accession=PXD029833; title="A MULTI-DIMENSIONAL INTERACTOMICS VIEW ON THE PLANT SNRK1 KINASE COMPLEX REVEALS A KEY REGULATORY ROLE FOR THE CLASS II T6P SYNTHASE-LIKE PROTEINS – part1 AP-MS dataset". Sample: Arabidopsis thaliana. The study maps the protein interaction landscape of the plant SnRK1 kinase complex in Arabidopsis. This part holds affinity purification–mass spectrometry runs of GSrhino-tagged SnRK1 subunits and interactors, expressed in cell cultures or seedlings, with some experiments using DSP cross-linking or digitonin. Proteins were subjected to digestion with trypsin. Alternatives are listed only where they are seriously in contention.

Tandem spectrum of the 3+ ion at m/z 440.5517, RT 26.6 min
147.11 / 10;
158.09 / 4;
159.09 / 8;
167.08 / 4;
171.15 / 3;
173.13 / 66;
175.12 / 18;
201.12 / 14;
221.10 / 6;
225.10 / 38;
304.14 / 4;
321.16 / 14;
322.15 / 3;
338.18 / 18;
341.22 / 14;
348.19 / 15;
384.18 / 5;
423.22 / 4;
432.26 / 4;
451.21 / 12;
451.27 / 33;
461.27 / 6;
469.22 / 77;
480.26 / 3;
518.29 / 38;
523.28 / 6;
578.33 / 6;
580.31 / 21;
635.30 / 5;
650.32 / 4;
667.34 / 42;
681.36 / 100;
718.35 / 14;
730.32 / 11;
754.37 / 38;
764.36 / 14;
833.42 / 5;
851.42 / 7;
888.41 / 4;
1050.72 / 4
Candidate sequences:
- HSPFPSSEIYR 99%
Formula: C60H86N16O18
Precursor error: +2.0 ppm
Backbone bonds with an ion: 9 of 10
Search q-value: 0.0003
Specificity: one end was not made by the enzyme
Order not shown by the fragments: H1-S2
Fragment assignments: 175.12 [y(1)+] | 338.18 [y(2)+] | 451.27 [y(3)+] | 580.31 [y(4)+] | 667.34 [y(5)+] | 754.37 [y(6)+] | 851.42 [y(7)+] | 225.10 [b(2)+] | 322.15 [b(3)+] | 469.22 [b(4)+] | 158.09 [y(1)-NH3+] | 321.16 [y(2)-NH3+] | 650.32 [y(5)-NH3+] | 833.42 [y(7)-H2O+] | 304.14 [b(3)-H2O+] | 451.21 [b(4)-H2O+] | 635.30 [b(6)-H2O+]